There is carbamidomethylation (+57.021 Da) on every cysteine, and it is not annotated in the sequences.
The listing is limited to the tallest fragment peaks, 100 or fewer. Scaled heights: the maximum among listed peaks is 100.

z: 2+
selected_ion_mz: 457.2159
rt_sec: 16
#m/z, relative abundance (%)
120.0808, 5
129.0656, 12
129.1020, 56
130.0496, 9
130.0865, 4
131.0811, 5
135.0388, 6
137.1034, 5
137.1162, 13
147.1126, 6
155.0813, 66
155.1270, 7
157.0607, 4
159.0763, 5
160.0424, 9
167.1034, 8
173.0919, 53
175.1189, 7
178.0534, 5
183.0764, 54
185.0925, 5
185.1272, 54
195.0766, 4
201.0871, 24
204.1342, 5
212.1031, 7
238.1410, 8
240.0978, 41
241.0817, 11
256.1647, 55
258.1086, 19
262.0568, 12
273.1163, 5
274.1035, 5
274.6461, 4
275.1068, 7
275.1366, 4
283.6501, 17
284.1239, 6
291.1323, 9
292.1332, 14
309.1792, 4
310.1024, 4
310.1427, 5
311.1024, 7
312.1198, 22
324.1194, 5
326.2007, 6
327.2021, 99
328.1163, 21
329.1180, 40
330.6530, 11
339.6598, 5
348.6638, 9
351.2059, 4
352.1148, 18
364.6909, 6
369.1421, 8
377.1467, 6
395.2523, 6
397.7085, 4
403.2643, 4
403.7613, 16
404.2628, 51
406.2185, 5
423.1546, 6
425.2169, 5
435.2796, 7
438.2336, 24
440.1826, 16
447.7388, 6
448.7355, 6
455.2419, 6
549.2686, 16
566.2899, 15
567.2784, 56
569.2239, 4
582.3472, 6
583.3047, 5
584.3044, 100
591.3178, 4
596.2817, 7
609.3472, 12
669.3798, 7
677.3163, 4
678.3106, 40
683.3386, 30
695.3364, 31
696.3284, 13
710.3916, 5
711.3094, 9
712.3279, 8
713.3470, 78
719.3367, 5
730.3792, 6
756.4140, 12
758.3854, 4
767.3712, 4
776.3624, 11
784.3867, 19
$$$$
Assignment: EAEQEAAR[Label:13C(6)15N(4)], probability 99%
Chemical formula: C29[13C]6H58N8[15N]4O16
Theoretical neutral mass: 912.4176 Da
Error: -0.4 ppm
Intensity explained: 49%
Stretches of unproven order: Q4-E5
Annotated peaks:
a2: 173.09
b2-H2O: 183.08
y1: 185.13
b2: 201.09
int. EQ-H2O: 240.10
y2: 256.16
int. EQ: 258.11
y5-H2O 2+: 283.65
b3-H2O: 312.12
y3: 327.20
y6-NH3 2+: 348.66
y4-H2O: 438.23
b4-H2O: 440.18
y5-H2O: 566.29
y5-NH3: 567.28
b5-H2O: 569.22
y5: 584.30
y6-H2O: 695.34
y6: 713.35
y7: 784.39

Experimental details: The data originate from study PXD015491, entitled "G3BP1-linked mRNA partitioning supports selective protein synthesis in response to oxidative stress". Organism of origin: Homo sapiens. Recorded for this sample: strain: PC-3; material: cells; extract: streptavidin pull-down of APEX-biotinylated proteins; silac mix: light empty-vector APEX control and heavy APEX-G3BP1. Proteolysis: trypsin. The peptide ions were fragmented by HCD; the mass spectrometer was Orbitrap Fusion Lumos.